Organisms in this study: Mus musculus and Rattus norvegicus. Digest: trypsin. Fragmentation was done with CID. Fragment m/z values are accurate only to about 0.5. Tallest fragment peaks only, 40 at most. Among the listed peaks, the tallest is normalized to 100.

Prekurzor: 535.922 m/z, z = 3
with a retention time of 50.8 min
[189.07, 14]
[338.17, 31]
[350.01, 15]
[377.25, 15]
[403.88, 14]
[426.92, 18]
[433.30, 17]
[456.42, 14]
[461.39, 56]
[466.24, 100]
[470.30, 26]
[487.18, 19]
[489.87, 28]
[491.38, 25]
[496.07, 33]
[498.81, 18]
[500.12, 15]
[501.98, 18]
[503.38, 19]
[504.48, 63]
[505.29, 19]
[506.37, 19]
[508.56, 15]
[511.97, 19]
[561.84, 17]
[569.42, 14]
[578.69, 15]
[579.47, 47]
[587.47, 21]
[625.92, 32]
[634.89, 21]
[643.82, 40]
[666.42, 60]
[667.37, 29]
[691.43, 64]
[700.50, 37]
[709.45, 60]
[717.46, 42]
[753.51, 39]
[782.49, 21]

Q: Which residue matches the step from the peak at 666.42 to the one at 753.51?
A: gap=87.09; residue=serine (S); residue mass=87.03

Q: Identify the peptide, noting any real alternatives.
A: STMLAYDASSIQYR [0.99]

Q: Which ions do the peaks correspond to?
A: y3 466.24 | b5 504.48 | y5 666.42 | y12++ 709.45 | y4 579.47 | y11++ 643.82 | y6 753.51 | b12-H2O++ 625.92 | y2 338.17 | y8++ 470.30 | y10++ 587.47 | b12++ or y11-H2O++ 634.89 | b7 782.49 | b5 iso1 505.29 | b11-H2O++ 561.84 | b4 433.30 | y6++ 377.25 | b2 189.07

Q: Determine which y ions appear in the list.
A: y2, y3, y4, y5, y6, y8, y10, y11 and y12.

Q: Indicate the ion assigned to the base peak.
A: For m/z 466.24, the assignment is y3: the last 3 residues (QYR), charge 1+.

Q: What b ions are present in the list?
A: b2, b4, b5 and b7.